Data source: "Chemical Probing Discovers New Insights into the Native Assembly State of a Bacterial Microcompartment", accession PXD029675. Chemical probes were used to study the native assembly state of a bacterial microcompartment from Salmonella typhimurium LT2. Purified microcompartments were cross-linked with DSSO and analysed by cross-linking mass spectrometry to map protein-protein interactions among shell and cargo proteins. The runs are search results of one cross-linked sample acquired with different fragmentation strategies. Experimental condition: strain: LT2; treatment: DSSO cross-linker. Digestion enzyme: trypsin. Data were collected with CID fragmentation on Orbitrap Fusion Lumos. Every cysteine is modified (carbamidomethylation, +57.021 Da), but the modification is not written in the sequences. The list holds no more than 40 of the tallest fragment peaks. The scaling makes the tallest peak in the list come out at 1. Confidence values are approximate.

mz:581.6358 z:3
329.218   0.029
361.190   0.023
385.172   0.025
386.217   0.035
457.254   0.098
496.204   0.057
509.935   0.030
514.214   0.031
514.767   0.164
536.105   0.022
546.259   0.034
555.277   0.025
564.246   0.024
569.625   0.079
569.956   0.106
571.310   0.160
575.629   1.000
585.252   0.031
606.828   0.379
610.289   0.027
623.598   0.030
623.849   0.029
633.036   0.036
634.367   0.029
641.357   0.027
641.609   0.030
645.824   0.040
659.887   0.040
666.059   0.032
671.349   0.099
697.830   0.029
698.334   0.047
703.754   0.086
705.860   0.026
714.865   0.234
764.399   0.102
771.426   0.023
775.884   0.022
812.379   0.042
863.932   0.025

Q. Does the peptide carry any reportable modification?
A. No, none to report.

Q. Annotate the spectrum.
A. 634.367 (y5), 771.426 (y6 +H), 386.217 (y6^2+), 457.254 (y8^2+ +AA), 514.767 (y9^2+ +D), 571.310 (y10^2+ +I), 606.828 (y11^2+ +A), 671.349 (y12^2+ +E), 714.865 (y13^2+ +S), 764.399 (y14^2+ +V), 509.935 (y14^3+), 705.860 (y13-18^2+), 385.172 (b4-17), 514.214 (b5-17), 585.252 (b6-17), 698.334 (b7-17), 812.379 (b8-18), 546.259 (b11-18^2+), 610.289 (b12-18^2+), 775.884 (b15-18^2+), 575.629 (precursor-18^3+)

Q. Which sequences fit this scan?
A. QSVSEAIDAAHQAFLR, confident, 99%